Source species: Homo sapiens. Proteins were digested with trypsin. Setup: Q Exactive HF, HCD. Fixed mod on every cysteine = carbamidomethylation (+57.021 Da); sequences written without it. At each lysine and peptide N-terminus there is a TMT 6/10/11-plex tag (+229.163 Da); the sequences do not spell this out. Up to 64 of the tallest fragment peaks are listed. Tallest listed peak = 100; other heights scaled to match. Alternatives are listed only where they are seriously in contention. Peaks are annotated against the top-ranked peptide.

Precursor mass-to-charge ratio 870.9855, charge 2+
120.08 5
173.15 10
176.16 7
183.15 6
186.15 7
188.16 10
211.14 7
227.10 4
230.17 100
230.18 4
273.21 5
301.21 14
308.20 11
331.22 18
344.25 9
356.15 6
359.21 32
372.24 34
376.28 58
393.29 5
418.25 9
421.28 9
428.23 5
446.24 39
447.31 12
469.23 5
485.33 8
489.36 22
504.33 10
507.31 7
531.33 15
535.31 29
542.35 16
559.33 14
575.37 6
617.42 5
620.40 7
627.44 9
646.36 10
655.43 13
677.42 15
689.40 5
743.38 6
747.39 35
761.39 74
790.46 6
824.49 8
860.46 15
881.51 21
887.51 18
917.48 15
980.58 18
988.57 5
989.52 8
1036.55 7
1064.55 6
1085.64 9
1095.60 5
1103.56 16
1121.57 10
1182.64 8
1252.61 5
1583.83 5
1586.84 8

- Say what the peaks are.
  y1+ +K 376.28; y2+ +L 489.36; y3+ +M 620.40; y4+ +G 677.42; y5+ +F 824.49; y6+ +G 881.51; y7+ +V 980.58; y8+ +D 1095.60; y9+ +S 1182.64; b1+ +E 359.21; b2+ +S 446.24; b3+ +I 559.33; b4+ +S 646.36; b5+ +D 761.39; b6+ +V 860.46; b7+ +G 917.48; b8+ +F 1064.55; b9+ +G 1121.57; b10+ +M 1252.61; b2-H2O+ 428.23; b5-H2O+ 743.38; b9-H2O+ 1103.56; a1+ 331.22; a2+ 418.25; a3+ 531.33; a8+ 1036.55; imm(F) 120.08; tag ion 230.17

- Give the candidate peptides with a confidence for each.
  ESISDVGFGMLK 99%
Apparently also in the isolation window: AAYPDLENPPLLVTPSQQAK, charge 3, m/z 870.82; its peaks: b2+ 372.24; y2+ 447.31; b3+ 535.31; y3+ 575.37; b5+ 747.39; y5+ 790.46; y6+ 887.51; y7+ 988.57; b7+ 989.52